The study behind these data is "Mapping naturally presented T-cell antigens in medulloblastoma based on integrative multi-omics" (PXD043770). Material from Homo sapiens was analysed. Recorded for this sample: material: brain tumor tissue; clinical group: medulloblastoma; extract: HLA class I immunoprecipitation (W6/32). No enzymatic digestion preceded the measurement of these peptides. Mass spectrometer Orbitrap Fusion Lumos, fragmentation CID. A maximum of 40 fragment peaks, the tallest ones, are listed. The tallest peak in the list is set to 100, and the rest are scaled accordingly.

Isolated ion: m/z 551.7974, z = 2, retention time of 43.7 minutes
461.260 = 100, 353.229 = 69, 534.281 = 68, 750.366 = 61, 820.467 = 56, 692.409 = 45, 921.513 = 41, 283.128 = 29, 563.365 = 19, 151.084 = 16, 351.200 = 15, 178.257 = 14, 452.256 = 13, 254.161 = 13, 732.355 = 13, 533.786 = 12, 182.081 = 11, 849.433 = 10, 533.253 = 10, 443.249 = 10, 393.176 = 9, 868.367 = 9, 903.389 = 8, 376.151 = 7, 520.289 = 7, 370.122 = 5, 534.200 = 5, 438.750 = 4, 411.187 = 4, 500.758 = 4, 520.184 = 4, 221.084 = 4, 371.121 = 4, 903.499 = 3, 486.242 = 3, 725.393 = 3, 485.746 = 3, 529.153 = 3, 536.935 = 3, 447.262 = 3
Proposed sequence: RPVPLEQTY (99%)
PTMs: none
Elemental formula: C50H79N13O15
Intensity explained: 69%
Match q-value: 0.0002
Protein match: U5 small nuclear ribonucleoprotein 200 kDa helicase (SNRNP200, O75643)
Location: 681-689
Order taken from the database: R1-P2, P4-L5
Assignments:
182.08 → y1
254.16 → b2
283.13 → y2
353.23 → b3
393.18 → y3-18
411.19 → y3
452.26 → b8-18^2+
461.26 → b8^2+
563.37 → b5
692.41 → b6
732.36 → y6-18
750.37 → y6
820.47 → b7
849.43 → y7
903.50 → b8-18
921.51 → b8